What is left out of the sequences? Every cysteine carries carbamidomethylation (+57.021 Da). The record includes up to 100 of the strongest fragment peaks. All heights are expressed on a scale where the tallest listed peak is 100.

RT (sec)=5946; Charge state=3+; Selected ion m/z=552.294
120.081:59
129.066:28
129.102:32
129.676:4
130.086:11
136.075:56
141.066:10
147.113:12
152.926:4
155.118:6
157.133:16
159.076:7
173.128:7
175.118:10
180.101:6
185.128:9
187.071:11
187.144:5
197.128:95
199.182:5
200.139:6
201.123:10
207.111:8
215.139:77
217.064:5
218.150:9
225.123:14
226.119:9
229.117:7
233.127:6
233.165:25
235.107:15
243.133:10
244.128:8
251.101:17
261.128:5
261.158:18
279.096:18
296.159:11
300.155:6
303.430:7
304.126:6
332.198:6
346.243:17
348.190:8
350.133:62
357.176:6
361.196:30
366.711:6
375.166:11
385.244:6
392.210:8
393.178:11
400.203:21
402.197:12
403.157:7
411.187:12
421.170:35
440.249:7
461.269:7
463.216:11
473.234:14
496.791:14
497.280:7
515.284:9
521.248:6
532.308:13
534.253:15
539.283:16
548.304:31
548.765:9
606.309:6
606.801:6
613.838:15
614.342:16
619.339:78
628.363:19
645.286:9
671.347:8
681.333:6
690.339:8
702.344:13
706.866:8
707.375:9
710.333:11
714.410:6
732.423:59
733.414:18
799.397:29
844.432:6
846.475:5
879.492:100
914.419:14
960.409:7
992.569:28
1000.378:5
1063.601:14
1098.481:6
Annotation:
120.081,imm. F
129.102,y1-H2O
130.086,y1-NH3
136.075,imm. Y
141.066,AS-H2O internal
147.113,y1
157.133,IA-CO internal
159.076,AS internal
185.128,IA internal
187.071,AD internal
200.139,y2-H2O
201.123,y2-NH3
207.111,YA-CO internal
215.139,a2
218.150,y2
225.123,b2-H2O
233.165,IF-CO internal
235.107,YA internal
243.133,b2
251.101,DY-CO internal
261.158,IF internal
279.096,DY internal
296.159,b3-H2O
300.155,IAD internal
332.198,AIF internal
346.243,y3
348.190,YAI internal
350.133,ADY internal
366.711,y7 2+
411.187,b4-H2O
421.170,ADYA internal
440.249,y8 2+
461.269,y4
463.216,IADY internal
496.791,y9 2+
532.308,y10 2+
548.304,y5
613.838,y11 2+
614.342,y11 2+ 13C
619.339,y6
645.286,b6-H2O
671.347,y12 2+
706.866,y13 2+
714.410,y7-H2O
732.423,y7
879.492,y8
992.569,y9
1063.601,y10
Peptide call: EIADYAIFLASDKAK
P(correct): 99%
Also possible: none
Chemical formula: C76H119N17O24 | Matched intensity: 64% | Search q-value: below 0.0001 | Source protein: 3-hydroxybutyrate dehydrogenase (BATR1942_17505, A0ABM5M2P7) | Residues: 231-245 | Species: Bacillus atrophaeus | Order taken from the database: E1-I2
Likely interfering peptide: DKTGLLIDPYFSGTK (3+, m/z 552.29): b2 244.128, y4 392.210, b4 402.197, b5 515.284, y5 539.283, b6 628.363, y6 702.344, y7 799.397, y8 914.419

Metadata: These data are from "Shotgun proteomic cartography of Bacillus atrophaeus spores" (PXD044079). The sample was obtained from Bacillus atrophaeus ATCC 9372. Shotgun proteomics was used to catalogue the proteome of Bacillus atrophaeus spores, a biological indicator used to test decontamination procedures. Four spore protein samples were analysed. The sample: strain: ATCC 9372; material: spores; extract: SDS-PAGE single band, trypsin digest. Protease: trypsin. Which instrument? Q Exactive HF.